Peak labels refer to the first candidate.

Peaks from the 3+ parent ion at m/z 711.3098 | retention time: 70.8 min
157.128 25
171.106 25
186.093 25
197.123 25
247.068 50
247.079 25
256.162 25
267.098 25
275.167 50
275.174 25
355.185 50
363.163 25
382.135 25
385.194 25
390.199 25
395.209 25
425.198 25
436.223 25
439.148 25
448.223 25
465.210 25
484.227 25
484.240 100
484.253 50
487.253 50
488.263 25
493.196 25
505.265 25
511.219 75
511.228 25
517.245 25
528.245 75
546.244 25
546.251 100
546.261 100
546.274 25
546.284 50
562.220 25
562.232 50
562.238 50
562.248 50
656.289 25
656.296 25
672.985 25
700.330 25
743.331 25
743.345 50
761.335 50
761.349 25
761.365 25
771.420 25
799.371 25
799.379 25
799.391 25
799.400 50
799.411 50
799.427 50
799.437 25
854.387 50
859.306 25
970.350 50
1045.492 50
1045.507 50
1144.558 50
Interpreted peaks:
ion	m/z
y3	275.174
y4	390.199
y8	859.306
b5	484.240
b8	799.400
y6-H3PO4	546.251
y8-H3PO4	761.349
y9-H2O	970.350
a3	256.162
Possible peptides:
- SPVAEPFAMDVESQSS[Phospho]DGAK - 50%
- SPVAEPFAMDVESQS[Phospho]SDGAK - 35%
The fragments leave the site open.
Source protein: GPR1/FUN34/yaaH family protein (CHLRE_17g700750v5, A8IQG4); Location: 2-21; Neutral mass: 2130.908 Da

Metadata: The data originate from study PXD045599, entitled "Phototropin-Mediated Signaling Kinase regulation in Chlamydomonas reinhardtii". Sampled organism(s): Chlamydomonas reinhardtii. Phosphoproteomics of Chlamydomonas reinhardtii wild type and phototropin mutant cells to find kinases in the phototropin signaling pathway. Cells were dark acclimated and then exposed to blue light. Cell lysis, methanol-chloroform precipitation, trypsin digestion, C18 cleanup, Fe-IMAC phosphopeptide enrichment, nanoUPLC C18 separation, TripleTOF 5600, label-free. enzyme=trypsin. Instrument used: TripleTOF 5600.